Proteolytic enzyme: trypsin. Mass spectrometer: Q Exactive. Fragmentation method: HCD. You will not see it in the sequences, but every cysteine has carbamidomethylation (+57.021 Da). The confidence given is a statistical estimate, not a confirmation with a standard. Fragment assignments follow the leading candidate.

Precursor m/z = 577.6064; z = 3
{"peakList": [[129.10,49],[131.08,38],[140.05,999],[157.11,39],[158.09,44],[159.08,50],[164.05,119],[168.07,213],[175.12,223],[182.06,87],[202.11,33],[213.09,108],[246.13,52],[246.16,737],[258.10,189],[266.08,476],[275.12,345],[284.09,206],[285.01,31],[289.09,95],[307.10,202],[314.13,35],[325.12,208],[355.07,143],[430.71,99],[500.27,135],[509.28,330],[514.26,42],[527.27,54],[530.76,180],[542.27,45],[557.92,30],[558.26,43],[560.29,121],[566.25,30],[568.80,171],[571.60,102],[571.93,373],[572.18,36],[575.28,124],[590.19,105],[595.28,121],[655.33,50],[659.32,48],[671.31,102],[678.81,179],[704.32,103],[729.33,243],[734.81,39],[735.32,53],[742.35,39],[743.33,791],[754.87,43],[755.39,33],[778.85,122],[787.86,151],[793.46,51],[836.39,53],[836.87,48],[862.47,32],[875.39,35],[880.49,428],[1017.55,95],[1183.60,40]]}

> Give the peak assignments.
175.12 (y(1)+); 246.16 (y(2)+); 575.28 (y(5)+); 704.32 (y(6)+); 430.71 (y(7)++); 530.76 (y(9)++); 595.28 (y(10)++); 787.86 (y(13)++); 542.27 (b(4)+); 671.31 (b(5)+); 742.35 (b(6)+); 514.26 (b(8)++); 678.81 (b(11)++); 743.33 (b(12)++); 778.85 (b(13)++); 157.11 (y(1)-H2O+); 158.09 (y(1)-NH3+); 734.81 (b(12)-NH3++); 571.60 (precursor-H2O+++); 571.93 (precursor-NH3+++); 735.32 (b(12)-NH3++ isotope)

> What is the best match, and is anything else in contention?
RQQEEAEREAEEAR
Confidence in the match: 99%
Also possible: none close

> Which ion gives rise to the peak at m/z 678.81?
m/z 678.81 = b(11)++; the first 11 residues (RQQEEAEREAE), charge 2+.

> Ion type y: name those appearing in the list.
y1, y2, y5, y6, y7, y9, y10 and y13.